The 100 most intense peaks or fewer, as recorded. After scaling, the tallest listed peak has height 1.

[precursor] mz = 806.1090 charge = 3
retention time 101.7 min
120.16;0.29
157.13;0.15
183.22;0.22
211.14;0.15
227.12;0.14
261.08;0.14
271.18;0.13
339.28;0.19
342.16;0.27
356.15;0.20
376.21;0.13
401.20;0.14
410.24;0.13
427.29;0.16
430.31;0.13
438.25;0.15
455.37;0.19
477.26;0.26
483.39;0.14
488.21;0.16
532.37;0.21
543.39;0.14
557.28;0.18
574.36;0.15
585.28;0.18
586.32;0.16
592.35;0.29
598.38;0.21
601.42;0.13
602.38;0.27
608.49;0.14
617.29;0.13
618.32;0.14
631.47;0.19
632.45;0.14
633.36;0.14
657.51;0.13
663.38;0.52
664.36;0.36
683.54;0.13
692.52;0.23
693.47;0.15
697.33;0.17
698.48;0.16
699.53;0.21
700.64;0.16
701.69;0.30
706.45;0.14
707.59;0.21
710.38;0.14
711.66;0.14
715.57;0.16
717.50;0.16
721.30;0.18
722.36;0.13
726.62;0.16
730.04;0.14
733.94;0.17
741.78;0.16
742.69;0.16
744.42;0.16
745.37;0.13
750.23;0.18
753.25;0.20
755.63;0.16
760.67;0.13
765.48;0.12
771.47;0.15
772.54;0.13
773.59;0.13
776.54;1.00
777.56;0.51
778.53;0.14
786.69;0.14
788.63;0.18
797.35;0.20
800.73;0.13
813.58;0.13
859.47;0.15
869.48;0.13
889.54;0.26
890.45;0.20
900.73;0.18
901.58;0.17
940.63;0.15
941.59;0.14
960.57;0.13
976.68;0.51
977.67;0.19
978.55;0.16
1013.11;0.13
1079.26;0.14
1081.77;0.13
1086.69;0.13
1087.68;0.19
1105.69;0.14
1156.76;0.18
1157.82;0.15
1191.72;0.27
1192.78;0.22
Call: ALNGVFLGSVGPISQSILADTAASK - very strong, 99%
Mods: none | Share of listed intensity explained: 34% | Backbone bonds with an ion: 14 of 24 | Source protein: Transporter, major facilitator family protein (TGME49_216820, A0A125YJW4)
Interpreted peaks: y4 at 376.21, y5 at 477.26, y6 at 592.35, y7 at 663.38, y8 at 776.54, y9 at 889.54, y10 at 976.68, y12 at 1191.72, y14^2 at 701.69, y15^2 at 730.04, b4 at 356.15, b5 at 455.37, b6 at 602.38, b9 at 859.47, b5-NH3 at 438.25, a2 at 157.13, a3 at 271.18, y6-H2O or a6 at 574.36, imm. F at 120.16, y8+i at 777.56, y10+i at 977.67, y12+i at 1192.78

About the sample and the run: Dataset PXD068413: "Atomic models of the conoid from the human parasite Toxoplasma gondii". The sample was sourced from Toxoplasma gondii. Proteins were cut into peptides with trypsin. The peptides were measured on Orbitrap Eclipse. Expect fragment mass errors of up to 0.5 m/z.